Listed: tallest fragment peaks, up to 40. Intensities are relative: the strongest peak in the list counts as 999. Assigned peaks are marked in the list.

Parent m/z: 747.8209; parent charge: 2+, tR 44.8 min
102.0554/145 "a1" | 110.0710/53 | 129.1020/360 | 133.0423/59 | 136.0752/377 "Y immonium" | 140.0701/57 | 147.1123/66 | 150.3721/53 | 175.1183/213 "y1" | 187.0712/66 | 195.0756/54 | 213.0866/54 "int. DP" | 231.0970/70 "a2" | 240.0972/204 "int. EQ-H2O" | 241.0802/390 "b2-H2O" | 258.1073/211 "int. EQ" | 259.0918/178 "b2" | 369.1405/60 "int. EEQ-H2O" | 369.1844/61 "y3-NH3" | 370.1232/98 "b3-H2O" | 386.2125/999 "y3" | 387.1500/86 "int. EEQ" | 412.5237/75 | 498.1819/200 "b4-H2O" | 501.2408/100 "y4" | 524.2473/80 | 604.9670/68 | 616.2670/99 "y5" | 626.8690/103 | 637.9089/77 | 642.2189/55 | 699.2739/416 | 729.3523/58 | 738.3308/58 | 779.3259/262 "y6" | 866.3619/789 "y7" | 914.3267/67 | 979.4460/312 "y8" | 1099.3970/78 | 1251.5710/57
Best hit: EEEQLSYDDPNR
Probability: 98%
Next best: n/a
Error: +0.1 ppm
Intensity explained: 71%
Protein match: Intraflagellar transport protein 70A (IFT70A, Q86WT1)
Protein positions: 527-538
Organism: Homo sapiens
Observed mass: 1493.627 Da

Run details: Species sampled: Homo sapiens. Digestion protease: trypsin. For these spectra the fragmentation method was HCD.